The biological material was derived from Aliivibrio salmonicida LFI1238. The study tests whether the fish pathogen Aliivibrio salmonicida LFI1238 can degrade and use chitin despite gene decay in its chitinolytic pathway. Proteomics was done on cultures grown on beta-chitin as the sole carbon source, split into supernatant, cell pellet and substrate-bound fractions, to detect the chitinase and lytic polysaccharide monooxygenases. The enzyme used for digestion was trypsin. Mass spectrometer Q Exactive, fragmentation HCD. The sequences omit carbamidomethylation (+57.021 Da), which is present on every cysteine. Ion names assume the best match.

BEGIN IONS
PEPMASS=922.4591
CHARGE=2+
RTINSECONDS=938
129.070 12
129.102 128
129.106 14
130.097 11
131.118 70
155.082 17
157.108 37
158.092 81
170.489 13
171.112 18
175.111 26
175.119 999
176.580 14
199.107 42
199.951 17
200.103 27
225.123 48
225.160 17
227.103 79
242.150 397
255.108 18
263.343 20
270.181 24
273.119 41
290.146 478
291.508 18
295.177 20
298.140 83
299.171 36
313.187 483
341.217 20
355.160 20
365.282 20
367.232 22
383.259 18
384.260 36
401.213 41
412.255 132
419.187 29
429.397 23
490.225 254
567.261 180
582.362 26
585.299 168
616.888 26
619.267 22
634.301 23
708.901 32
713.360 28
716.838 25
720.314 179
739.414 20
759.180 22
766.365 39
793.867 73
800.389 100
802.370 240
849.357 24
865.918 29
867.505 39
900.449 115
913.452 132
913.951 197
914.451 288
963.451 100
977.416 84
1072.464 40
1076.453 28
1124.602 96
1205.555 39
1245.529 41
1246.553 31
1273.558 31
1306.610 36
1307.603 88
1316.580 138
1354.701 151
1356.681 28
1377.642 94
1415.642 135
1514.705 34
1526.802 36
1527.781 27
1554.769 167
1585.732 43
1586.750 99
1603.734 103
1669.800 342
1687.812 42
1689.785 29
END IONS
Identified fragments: {"y1-H2O": 157.108, "y1-NH3": 158.092, "int(AV)": 171.112, "y1": 175.119, "int(QA)": 200.103, "b2-NH3": 225.123, "b2": 242.150, "int(AVV)": 270.181, "y2-NH3": 273.119, "y2": 290.146, "b3-H2O": 295.177, "int(QAV)": 299.171, "b3": 313.187, "int(AVVA)": 341.217, "a4": 384.260, "b4": 412.255, "y3": 419.187, "y4": 490.225, "y9++": 567.261, "b6": 582.362, "y5": 619.267, "y12++": 716.838, "y6": 720.314, "y13++": 766.365, "y7": 849.357, "y15++": 865.918, "b8": 867.505, "p-H2O++": 913.452, "p-NH3++": 913.951, "p-NH3++ isotope": 914.451, "y8": 977.416, "b10": 1124.602, "y10-NH3": 1245.529, "y11-NH3": 1316.580, "b12": 1354.701, "y12-NH3": 1415.642, "y13-NH3": 1514.705, "b14": 1554.769, "y14-NH3": 1585.732, "b15": 1669.800}
Call: LQAVVAERQETEAEDR
Probability: 99%
Modified residues: none
Calculated mass: 1842.9072 Da
Share of listed intensity explained: 70%
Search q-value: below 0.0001
Source protein: DNA-binding protein (VSAL_I2145, B6EIG2)
Observed mass: 1842.904 Da
Residues the ladder does not order: V5-A6